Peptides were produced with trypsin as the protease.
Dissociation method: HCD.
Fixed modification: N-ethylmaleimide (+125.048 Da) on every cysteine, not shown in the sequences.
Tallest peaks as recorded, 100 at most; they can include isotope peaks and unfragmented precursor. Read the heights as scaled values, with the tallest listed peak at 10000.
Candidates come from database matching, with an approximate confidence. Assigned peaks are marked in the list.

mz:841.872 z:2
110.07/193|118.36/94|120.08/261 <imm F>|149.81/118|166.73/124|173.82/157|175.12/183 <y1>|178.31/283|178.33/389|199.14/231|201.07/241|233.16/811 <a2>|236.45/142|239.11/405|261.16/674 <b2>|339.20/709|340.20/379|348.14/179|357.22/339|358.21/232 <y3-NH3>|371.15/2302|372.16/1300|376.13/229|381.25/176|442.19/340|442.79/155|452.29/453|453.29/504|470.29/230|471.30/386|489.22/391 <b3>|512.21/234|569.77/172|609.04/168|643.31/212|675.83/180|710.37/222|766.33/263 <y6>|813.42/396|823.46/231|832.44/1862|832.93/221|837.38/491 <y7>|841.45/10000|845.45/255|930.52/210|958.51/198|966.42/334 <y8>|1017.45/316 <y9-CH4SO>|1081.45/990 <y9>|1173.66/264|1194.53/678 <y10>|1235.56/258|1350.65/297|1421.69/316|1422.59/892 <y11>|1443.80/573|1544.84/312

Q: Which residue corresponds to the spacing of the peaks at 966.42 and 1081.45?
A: The residue mass of aspartate (D) is 115.03, which matches the gap of 115.03.

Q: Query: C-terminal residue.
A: Arginine (R).

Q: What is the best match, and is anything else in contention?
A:
1. IFCLDEADEM[Oxidation]LSR [99%]